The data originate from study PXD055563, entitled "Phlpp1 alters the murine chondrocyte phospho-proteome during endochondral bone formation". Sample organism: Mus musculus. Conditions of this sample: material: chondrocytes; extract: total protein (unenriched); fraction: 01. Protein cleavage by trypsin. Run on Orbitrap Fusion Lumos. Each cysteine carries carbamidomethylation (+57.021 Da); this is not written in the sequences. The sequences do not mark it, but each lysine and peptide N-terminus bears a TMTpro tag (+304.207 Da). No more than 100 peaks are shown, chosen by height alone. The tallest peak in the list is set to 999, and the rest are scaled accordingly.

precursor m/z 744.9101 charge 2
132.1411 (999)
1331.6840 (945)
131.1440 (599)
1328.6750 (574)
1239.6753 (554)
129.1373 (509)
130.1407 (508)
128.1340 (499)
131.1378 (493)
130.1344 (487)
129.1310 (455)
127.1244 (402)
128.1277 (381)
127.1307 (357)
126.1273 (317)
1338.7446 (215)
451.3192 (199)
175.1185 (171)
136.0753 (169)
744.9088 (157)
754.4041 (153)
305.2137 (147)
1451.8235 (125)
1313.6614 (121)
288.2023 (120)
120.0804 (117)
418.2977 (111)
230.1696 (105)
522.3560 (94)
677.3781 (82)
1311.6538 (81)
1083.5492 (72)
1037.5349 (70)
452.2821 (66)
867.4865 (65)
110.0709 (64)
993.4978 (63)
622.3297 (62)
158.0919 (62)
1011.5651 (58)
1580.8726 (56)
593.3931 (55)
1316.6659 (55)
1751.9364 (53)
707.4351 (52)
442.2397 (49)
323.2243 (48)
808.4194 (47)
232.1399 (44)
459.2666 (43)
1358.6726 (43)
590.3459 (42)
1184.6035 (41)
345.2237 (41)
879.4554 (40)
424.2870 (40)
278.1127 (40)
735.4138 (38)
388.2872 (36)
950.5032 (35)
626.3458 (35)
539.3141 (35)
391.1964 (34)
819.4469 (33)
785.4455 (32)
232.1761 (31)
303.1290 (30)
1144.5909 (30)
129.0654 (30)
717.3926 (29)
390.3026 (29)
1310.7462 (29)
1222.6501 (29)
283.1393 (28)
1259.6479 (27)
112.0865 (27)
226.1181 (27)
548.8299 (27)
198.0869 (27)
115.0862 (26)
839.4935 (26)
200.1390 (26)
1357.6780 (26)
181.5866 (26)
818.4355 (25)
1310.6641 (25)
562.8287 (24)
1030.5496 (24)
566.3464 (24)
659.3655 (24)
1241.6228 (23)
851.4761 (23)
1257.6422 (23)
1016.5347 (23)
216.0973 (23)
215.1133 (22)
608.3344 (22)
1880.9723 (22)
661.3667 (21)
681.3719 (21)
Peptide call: FSSQIYNLGR
Assignment confidence: confident
PTMs: only the fixed ones | Formula: C61[13C]7H106N16[15N]2O19 | Share of listed intensity explained: 65% | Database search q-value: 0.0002 | From protein: Lysyl oxidase homolog 4 (Loxl4, Q924C6) | Organism: Mus musculus
Peak assignments: 175.12 y1, 232.14 y2, 345.22 y3, 459.27 y4, 622.33 y5, 735.41 y6, 950.50 y8, 1037.53 y9, 452.28 b1, 539.31 b2, 626.35 b3, 754.40 b4, 867.49 b5, 1030.55 b6, 1144.59 b7, 158.09 y1-NH3, 215.11 y2-NH3, 442.24 y4-NH3, 608.33 b3-H2O, 1239.68 b8-H2O, 424.29 a1, 839.49 a5, 744.91 precursor(2+), 303.13 internal SSQ, 391.20 internal IYN, 112.09 R-NH3 immonium, 120.08 F immonium, 136.08 Y immonium, 305.21 intact tag, 126.13 reporter, 127.12 reporter, 127.13 reporter, 128.13 reporter, 128.13 reporter, 129.13 reporter, 129.14 reporter, 130.13 reporter, 130.14 reporter, 131.14 reporter, 131.14 reporter, 132.14 reporter